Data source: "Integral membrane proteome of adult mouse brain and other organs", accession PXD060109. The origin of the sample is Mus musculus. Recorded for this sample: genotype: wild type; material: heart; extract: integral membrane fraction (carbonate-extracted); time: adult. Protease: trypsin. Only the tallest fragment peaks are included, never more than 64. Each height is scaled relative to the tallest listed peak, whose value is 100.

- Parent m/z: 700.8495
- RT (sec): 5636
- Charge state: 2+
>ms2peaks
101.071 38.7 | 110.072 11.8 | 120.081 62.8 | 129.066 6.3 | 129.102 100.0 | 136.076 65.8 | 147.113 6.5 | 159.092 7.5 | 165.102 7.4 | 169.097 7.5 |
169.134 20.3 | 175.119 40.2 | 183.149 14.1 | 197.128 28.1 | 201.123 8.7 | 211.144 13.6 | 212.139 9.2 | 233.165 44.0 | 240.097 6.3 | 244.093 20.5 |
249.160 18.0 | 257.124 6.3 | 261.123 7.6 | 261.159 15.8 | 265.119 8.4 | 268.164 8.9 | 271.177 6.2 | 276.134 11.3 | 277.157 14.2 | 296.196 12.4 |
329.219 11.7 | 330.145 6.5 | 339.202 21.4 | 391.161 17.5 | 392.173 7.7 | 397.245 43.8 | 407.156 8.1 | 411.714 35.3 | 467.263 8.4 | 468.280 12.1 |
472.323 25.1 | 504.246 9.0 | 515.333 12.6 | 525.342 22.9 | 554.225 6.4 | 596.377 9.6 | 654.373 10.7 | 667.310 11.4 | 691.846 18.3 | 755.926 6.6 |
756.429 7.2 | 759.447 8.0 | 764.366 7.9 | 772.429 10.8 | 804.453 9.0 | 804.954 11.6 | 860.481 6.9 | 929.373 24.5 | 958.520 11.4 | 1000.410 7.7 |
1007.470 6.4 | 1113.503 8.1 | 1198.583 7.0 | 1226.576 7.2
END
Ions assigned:
- 175.119: y1 +R
- 472.323: y4 +ALL
- 772.429: y7 +AND
- 929.373: b7
- 1000.410: b8 +A
- 1113.503: b9 +L
- 1226.576: b10 +L
- 271.177: y2-NH3
- 1198.583: y10-H2O
- 691.846: prec-H2O++
- 159.092: imm. W
Leading candidate: (fo)-REEWANDALLR (60%)